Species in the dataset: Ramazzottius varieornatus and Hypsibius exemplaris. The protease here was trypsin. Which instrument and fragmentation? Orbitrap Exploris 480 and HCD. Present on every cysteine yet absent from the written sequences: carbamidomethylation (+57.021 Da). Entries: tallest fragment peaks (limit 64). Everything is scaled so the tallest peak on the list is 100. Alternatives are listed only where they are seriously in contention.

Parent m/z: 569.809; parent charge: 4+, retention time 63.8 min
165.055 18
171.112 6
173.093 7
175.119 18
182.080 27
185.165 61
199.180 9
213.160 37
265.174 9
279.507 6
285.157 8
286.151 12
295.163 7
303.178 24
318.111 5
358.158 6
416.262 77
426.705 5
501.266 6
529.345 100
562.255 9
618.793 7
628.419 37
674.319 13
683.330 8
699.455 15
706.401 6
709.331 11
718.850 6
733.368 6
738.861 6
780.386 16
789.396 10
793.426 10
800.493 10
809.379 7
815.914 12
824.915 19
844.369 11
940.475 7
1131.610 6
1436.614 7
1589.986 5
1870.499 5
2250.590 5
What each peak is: y_1+ +R 175.119, y_2+ +Q 303.178, y_3+ +I 416.262, y_4+ +L 529.345, y_4++ 265.174, y_5+ +V 628.419, y_6+ +A 699.455, y_7+ +T 800.493, b_2+ +LV 213.160, b_10+ 1131.610, b_13++ +DTE 738.861, b_14++ +T 789.396, b_15++ +A 824.915, y_2-NH3+ 286.151, b_14-H2O++ 780.386, b_15-H2O++ 815.914, a_2+ 185.165, internal AV 171.112, internal TA 173.093, internal DKKE 501.266
Assignment: LVTGM(+15.99)DKKEIDTETAVLIQR [highly likely]
PTMs: oxidation on M5
Elemental formula: C97H170N26O34S
Calculated mass: 2275.2093 Da
Bonds covered: 9 of 19
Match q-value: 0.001
Protein match: Vitellogenin (RvY_01073-1, A0A1D1UL42)
Neutral mass: 2275.207 Da